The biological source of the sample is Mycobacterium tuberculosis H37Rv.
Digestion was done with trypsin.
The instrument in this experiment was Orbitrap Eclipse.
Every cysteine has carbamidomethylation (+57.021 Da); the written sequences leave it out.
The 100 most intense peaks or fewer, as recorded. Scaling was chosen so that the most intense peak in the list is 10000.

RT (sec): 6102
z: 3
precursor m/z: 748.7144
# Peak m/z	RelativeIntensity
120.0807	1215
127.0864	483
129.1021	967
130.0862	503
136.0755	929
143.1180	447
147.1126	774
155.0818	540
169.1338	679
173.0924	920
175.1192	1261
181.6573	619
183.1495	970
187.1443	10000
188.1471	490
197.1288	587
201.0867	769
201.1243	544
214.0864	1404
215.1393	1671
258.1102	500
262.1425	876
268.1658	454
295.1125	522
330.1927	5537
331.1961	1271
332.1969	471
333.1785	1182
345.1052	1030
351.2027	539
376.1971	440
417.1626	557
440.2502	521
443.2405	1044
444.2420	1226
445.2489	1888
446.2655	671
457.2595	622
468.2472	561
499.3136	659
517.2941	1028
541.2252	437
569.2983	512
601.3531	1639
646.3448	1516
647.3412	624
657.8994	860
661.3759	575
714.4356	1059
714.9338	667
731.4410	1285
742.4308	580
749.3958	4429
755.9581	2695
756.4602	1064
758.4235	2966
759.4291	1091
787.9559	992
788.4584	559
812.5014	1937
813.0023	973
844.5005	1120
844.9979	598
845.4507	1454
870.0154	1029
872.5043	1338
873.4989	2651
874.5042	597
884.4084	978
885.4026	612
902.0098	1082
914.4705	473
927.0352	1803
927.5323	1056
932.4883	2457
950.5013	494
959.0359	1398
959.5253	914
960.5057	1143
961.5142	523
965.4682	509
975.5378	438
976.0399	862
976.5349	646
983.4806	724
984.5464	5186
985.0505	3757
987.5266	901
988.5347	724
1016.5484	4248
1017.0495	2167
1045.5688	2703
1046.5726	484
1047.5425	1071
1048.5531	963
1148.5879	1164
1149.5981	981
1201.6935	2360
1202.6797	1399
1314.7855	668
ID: AEGPITAEDVLTSSNIEALADK
Posterior probability: 0.90
Other possibilities: none found
Modified residues: none; Calculated mass: 2243.1169 Da; Mass error: +2.0 ppm; Taxon: Mycobacterium tuberculosis; Residues whose order the peaks leave open: A1-E2, P4-I5, A7-D9, S14-I16
Peak labels:
y6 646.3448
y3 333.1785
y11 1148.5879
y9 960.5057
y10 1047.5425
y5 517.2941
y11 13C 1149.5981
b9 884.4084
y1-H2O 129.1021
y10 13C 1048.5531
a2 173.0924
y2 262.1425
y1 147.1126
b2 201.0867
b10 983.4806
y4 446.2655
b5 468.2472
y9 13C 961.5142
a5 440.2502
b6 569.2983
b10-H2O 965.4682
y1-NH3 130.0862
b3 258.1102